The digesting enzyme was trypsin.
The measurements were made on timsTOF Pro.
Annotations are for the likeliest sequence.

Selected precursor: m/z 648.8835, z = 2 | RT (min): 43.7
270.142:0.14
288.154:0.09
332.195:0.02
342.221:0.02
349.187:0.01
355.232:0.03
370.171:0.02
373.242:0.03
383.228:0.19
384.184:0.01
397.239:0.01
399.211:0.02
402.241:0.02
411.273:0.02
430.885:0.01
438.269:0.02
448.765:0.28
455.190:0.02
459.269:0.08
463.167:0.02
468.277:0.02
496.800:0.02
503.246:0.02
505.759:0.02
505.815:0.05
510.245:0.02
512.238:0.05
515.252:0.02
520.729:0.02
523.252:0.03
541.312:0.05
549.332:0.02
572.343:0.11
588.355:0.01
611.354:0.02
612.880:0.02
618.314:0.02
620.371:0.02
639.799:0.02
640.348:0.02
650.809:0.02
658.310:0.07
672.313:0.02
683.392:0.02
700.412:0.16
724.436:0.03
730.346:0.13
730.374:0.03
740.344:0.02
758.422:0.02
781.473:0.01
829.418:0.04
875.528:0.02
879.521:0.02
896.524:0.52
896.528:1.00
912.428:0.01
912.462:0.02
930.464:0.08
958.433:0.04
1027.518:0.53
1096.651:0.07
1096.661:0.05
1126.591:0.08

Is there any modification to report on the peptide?
No, there is none to report.

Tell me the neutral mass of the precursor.
The m/z less the proton mass (1.00728), all multiplied by 2, is 1295.752 Da.

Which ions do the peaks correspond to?
y4	402.241
y5	459.269
y6	572.343
y7	700.412
y9	896.528
y9^2	448.765
y11	1096.651
b3	288.154
y7-NH3	683.392
y9-NH3	879.521
y10-NH3^2	496.800
b3-H2O	270.142
b4-H2O	383.228
int(IPVQ)	438.269

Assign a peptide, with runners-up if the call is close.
{"SISIPVQLGGGIR": "99%"}